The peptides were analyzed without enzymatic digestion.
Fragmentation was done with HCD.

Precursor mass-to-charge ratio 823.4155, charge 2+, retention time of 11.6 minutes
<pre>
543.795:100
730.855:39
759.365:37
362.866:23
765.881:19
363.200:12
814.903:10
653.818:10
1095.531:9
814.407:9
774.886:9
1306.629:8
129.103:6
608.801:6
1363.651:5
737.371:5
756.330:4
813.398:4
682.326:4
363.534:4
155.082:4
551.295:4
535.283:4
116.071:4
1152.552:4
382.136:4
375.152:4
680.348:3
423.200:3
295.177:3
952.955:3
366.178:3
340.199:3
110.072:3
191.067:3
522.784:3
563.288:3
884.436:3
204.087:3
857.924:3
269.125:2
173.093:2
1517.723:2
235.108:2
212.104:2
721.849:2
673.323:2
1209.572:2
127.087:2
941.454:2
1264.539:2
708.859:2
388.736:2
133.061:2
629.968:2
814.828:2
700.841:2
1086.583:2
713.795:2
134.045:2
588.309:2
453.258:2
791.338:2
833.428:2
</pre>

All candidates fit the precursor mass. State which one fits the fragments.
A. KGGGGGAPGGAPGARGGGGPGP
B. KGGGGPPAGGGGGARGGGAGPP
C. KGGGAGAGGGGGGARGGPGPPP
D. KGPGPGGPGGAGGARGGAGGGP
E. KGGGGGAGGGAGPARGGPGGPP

Chosen: D (KGPGPGGPGGAGGARGGAGGGP).

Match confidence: 0.99
Peak labels: y20(2+) at 730.855; y21(2+) at 759.365; b21(2+) at 765.881; precursor-NH3(2+) at 814.903; y18(2+) at 653.818; y15 at 1095.531; precursor-H2O(2+) at 814.407; y18 at 1306.629; y19 at 1363.651; b20(2+) at 737.371; y11 at 813.398; y19(2+) at 682.326; y2-H2O at 155.082; b7 at 551.295; y1 at 116.071; y16 at 1152.552; b18(2+) at 680.348; PGGPGG internal at 423.200; PGPGG internal at 366.178; b4 at 340.199; y12 at 884.436; y4-H2O at 269.125; y2 at 173.093; y21 at 1517.723; y3-H2O at 212.104; y17 at 1209.572; y13 at 941.454; b19(2+) at 708.859; b11 at 833.428